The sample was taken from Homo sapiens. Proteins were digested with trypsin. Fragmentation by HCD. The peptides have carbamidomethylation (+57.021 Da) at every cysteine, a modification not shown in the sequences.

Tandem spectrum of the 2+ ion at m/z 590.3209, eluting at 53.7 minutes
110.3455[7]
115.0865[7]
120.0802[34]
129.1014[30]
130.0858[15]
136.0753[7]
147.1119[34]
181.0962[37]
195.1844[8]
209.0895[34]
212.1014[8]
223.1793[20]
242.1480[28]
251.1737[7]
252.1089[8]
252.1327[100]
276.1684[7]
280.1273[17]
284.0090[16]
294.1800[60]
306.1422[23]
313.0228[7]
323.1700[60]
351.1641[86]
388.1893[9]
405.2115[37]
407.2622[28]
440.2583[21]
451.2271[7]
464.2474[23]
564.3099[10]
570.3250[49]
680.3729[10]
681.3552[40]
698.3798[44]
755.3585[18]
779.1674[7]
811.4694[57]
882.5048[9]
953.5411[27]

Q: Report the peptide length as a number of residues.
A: 10 residues.

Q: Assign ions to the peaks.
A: {"147.1119": "y1", "294.1800": "y2", "407.2622": "y3", "570.3250": "y4", "698.3798": "y5", "811.4694": "y6", "882.5048": "y7", "953.5411": "y8", "129.1014": "y1-18", "130.0858": "y1-17", "276.1684": "y2-18", "681.3552": "y5-17", "209.0895": "b2-18", "280.1273": "b3-18", "351.1641": "b4-18", "464.2474": "b5-18", "242.1480": "internal-LQ", "405.2115": "internal-LQY", "120.0802": "immonium F", "136.0753": "immonium Y"}

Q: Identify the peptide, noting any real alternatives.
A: {"EPAALQYIFK": "99%"}